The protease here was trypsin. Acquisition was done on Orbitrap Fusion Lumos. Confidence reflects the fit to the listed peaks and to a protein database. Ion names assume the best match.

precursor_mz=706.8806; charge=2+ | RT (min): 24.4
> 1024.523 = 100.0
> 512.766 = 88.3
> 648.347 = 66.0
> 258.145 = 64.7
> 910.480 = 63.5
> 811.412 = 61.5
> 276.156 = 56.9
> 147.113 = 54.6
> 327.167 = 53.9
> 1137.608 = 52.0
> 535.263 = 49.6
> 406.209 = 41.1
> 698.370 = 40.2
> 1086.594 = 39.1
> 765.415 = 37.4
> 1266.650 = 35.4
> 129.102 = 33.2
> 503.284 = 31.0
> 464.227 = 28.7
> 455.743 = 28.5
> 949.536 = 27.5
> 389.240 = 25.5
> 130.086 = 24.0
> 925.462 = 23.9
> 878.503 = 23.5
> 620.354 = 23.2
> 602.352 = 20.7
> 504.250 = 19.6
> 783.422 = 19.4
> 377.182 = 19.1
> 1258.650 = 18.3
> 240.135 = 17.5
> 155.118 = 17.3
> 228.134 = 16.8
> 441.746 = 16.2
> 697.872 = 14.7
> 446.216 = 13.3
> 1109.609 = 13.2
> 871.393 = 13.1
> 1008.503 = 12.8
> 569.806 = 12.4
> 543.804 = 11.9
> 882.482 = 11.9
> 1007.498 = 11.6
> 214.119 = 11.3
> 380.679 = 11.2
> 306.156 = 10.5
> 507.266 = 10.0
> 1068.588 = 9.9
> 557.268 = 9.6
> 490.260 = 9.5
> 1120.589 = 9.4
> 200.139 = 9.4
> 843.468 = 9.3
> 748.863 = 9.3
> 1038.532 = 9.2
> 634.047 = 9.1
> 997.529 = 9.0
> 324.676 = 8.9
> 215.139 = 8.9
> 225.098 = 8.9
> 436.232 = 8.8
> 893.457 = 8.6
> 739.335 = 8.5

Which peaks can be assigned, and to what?
b9 at 1024.523 | b9 2+ at 512.766 | b6 at 648.347 | y2-H2O at 258.145 | b8 at 910.480 | b7 at 811.412 | y2 at 276.156 | y1 at 147.113 | b3 at 327.167 | b10 at 1137.608 | b5 at 535.263 | b7 2+ at 406.209 | parent-NH3 2+ at 698.370 | y9 at 1086.594 | y6 at 765.415 | b11 at 1266.650 | y1-H2O at 129.102 | y4 at 503.284 | b4 at 464.227 | b8 2+ at 455.743 | y8 at 949.536 | y3 at 389.240 | y1-NH3 at 130.086 | y7 at 878.503 | a6 at 620.354 | y5 at 602.352 | b9-NH3 2+ at 504.250 | internal YVN at 377.182 | y11 at 1258.650 | b1 at 155.118 | internal NI at 228.134 | parent-H2O 2+ at 697.872 | b4-H2O at 446.216 | a10 at 1109.609 | b9-NH3 isotope at 1008.503 | y9 2+ at 543.804 | a8 at 882.482 | b9-NH3 at 1007.498 | internal VN at 214.119 | a5 at 507.266 | y9-H2O at 1068.588 | b10-NH3 at 1120.589 | internal NI-CO at 200.139 | b6 2+ at 324.676 | a4 at 436.232 | b8-NH3 at 893.457

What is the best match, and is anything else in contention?
(+26)-KGDHAIYVNIEK
Confidence: 0.90

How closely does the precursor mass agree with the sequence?
The m/z should be 706.8803 in theory, so the error is +0.5 ppm.